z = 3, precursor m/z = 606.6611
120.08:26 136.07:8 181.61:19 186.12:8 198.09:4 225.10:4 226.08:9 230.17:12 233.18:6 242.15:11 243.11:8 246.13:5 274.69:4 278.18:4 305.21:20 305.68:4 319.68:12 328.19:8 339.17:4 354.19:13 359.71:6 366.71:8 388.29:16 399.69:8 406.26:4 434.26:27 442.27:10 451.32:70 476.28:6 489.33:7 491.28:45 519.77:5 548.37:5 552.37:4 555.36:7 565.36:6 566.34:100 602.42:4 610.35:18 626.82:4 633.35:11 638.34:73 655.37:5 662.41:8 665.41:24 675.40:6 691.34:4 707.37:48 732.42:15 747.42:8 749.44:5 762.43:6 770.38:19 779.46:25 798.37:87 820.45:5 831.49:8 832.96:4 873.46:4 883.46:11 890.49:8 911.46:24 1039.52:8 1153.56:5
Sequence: [TMTpro]-EGFC[Carbamidomethyl]LQNVDK[TMTpro] (confidence 99%)
Mods: a TMTpro tag on the N-terminus, carbamidomethylation on C4 and a TMTpro tag on K10; Theoretical neutral mass: 1816.9639 Da; Precursor error: -1.3 ppm; Bond coverage: 9 of 9; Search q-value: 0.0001; Precursor neutral mass: 1816.961 Da; Residues whose order the peaks leave open: none
Fragment ions:
120.08 immonium F
242.15 internal-LQ
243.11 internal-QN
305.21 whole tag
406.26 a1
434.26 b1
451.32 y1
491.28 b2
566.34 y2
610.35 a3
638.34 b3
665.41 y3
762.43 y4-17
770.38 a4
779.46 y4
798.37 b4
883.46 a5
890.49 y5-17
911.46 b5
1039.52 b6
1153.56 b7

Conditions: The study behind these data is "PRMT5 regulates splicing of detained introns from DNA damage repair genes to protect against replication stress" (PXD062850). The sample was sourced from Homo sapiens. Conditions of this sample: material: Merkel cell carcinoma cells. The digesting enzyme was trypsin. Acquisition details: instrument Orbitrap Eclipse, fragmentation HCD.